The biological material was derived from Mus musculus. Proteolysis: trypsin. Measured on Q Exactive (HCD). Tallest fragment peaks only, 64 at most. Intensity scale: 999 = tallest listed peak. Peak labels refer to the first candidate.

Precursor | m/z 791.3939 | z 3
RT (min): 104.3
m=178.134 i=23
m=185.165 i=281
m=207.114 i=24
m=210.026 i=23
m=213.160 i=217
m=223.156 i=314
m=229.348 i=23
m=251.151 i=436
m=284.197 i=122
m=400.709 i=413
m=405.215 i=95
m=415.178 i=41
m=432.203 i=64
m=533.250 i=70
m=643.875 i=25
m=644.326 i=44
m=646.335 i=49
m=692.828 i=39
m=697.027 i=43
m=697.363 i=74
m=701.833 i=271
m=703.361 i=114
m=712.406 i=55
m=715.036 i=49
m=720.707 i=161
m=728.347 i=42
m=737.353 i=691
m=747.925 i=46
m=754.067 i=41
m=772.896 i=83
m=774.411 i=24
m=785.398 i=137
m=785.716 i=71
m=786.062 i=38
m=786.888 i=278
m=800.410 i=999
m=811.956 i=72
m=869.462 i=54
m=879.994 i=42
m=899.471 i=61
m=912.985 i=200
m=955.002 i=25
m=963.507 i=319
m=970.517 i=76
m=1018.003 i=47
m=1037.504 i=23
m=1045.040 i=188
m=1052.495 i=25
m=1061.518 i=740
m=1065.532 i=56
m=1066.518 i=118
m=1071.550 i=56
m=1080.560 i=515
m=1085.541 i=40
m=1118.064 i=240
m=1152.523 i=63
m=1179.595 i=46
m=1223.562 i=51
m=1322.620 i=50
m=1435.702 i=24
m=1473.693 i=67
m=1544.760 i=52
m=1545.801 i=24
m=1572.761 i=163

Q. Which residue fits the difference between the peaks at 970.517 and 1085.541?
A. A difference of 115.024 is observed; it matches aspartate (D), residue mass 115.027.

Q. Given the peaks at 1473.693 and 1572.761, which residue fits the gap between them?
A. The spacing of 99.068 matches valine (V), whose residue mass is 99.068.

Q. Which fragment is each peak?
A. 223.156 is a2 | 251.151 is b2 | 400.709 is y7++ | 415.178 is y3-NH3 | 432.203 is y3 | 533.250 is y4 | 644.326 is b11++ | 646.335 is y5 | 692.828 is b12-H2O++ | 701.833 is b12++ | 703.361 is y6 | 728.347 is b13-H2O++ | 737.353 is b13++ | 785.398 is p-H2O+++ | 785.716 is p-NH3+++ | 786.888 is b14++ | 800.410 is y7 | 899.471 is y8 | 970.517 is y9 | 1018.003 is y18++ | 1061.518 is y19++ | 1085.541 is y10 | 1118.064 is y20++ | 1473.693 is b13 | 1572.761 is b14

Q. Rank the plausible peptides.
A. HLSSVSRVYEEDAVPGLTPC(cam)R (prob. 99%)

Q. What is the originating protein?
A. Cytochrome b-c1 complex subunit 1, mitochondrial (Uqcrc1, Q9CZ13), residues 249 to 269.